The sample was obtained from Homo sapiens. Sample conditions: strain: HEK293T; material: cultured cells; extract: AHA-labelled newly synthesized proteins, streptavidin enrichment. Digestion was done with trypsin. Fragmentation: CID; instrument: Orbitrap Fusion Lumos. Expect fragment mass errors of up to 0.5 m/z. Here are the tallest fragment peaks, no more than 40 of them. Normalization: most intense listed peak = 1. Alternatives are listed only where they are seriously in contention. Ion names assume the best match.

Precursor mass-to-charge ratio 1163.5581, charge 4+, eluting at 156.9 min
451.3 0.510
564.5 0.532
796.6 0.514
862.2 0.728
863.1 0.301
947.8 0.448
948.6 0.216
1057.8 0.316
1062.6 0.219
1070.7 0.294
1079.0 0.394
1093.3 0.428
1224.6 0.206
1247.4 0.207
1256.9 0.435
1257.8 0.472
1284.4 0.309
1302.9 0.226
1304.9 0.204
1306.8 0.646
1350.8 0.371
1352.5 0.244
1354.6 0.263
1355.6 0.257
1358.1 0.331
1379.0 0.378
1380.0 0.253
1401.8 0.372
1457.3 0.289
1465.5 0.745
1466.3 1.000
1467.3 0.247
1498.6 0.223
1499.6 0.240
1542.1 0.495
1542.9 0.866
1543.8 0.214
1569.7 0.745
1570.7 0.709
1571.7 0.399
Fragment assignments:
| m/z | ion |
|---|---|
| 1465.5 | b22²⁺ |
| 1569.7 | b11 |
| 862.2 | y13²⁺ |
| 1570.7 | b11 isotope |
| 564.5 | y2 |
| 796.6 | y4 |
| 451.3 | y1 |
| 1542.1 | y24²⁺ |
| 1256.9 | y19²⁺ |
| 1070.7 | b16²⁺ |
| 1354.6 | b8 |
| 1355.6 | b8 isotope |
| 1499.6 | b10 isotope |
| 1498.6 | b10 |
| 1062.6 | b6 |
Best hit: (+304.21)-MFSYDNYEGSAPNLFVWNDMNEPSVFNGPEVTMLK(+304.21)
Confidence in the match: 0.90
Other candidates: none
Mods: a TMTpro tag on the N-terminus and a TMTpro tag on K35
Theoretical neutral mass: 4650.2043 Da
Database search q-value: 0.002
Source protein: Neutral alpha-glucosidase AB (GANAB, Q14697)
Protein positions: 524-558
Measured neutral mass: 4650.203 Da
Peptide ends: one end was not made by the enzyme